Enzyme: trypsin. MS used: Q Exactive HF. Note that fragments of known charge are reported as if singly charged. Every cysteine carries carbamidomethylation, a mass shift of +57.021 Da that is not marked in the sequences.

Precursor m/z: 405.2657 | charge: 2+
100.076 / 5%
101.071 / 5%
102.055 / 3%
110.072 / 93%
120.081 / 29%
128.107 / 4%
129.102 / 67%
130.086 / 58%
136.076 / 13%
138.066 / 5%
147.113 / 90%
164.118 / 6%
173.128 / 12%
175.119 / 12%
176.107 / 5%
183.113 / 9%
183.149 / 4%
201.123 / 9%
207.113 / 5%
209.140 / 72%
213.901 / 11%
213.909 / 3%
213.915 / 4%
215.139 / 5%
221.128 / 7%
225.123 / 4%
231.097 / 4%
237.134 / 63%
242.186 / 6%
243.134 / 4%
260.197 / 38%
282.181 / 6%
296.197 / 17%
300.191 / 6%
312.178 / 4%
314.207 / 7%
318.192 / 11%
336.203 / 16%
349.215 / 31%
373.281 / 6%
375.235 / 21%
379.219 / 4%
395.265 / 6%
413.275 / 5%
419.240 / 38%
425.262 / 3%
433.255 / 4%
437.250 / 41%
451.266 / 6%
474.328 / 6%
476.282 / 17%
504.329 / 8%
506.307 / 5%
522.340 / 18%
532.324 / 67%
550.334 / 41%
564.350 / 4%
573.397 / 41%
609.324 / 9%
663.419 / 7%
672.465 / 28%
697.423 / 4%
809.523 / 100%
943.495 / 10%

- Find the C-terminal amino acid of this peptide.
  Lysine (K).

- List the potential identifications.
  HVVTIIK
Probability correct: 99%

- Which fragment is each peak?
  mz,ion
809.523,prec
110.072,imm. H
147.113,y1
209.140,a2
532.324,b5-H2O
129.102,y1-H2O
237.134,b2
130.086,y1-NH3
550.334,b5
437.250,b4
573.397,y5
260.197,y2
419.240,b4-H2O
672.465,y6
522.340,a5
296.197,VTI-H2O internal
336.203,b3
173.128,VT-CO internal
318.192,b3-H2O
201.123,VT internal
183.113,VT-H2O internal
314.207,VTI internal
663.419,b6
242.186,y2-H2O
474.328,y4
300.191,VVT internal
373.281,y3
282.181,VVT-H2O internal
413.275,VVTI internal
215.139,TI internal

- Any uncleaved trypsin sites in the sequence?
  Missed sites: 0.

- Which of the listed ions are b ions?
  b2, b3, b4, b5 and b6.